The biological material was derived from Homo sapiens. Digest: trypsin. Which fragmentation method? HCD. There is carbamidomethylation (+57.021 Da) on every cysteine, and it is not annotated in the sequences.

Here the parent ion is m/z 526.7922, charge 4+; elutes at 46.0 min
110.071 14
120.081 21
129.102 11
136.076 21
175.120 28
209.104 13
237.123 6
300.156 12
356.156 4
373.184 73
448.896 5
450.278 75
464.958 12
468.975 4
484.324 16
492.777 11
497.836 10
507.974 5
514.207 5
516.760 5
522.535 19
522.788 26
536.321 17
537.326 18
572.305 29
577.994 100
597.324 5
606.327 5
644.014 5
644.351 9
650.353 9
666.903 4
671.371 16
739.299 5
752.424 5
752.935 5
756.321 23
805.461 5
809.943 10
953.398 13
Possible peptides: {"RTDPNGDYIRRYLPVLR": "90%"}
Calculated mass: 2103.1338 Da; Precursor error: +2.8 ppm; Precursor neutral mass: 2103.140 Da; Stretches of unproven order: R1-D3, P4-D7, Y8-R11, Y12-L13, P14-V15
Assigned peaks:
110.071 14 ?
120.081 21 ?
129.102 11 ?
136.076 21 Imm-Y
175.120 28 y1
209.104 13 ?
237.123 6 ?
300.156 12 ?
356.156 4 b3-NH3
373.184 73 b3
448.896 5 b11 3+
450.278 75 y10 3+
464.958 12 ?
468.975 4 ?
484.324 16 y4
492.777 11 ?
497.836 10 ?
507.974 5 ?
514.207 5 ?
516.760 5 ?
522.535 19 prec-NH3 4+
522.788 26 prec-NH3 4+ isotope
536.321 17 ?
537.326 18 ?
572.305 29 ?
577.994 100 y14 3+
597.324 5 ?
606.327 5 b15 3+
644.014 5 b16 3+
644.351 9 b16 3+ isotope
650.353 9 ?
666.903 4 ?
671.371 16 ?
739.299 5 b7-NH3
752.424 5 y12-NH3 2+
752.935 5 ?
756.321 23 b7
805.461 5 ?
809.943 10 ?
953.398 13 ?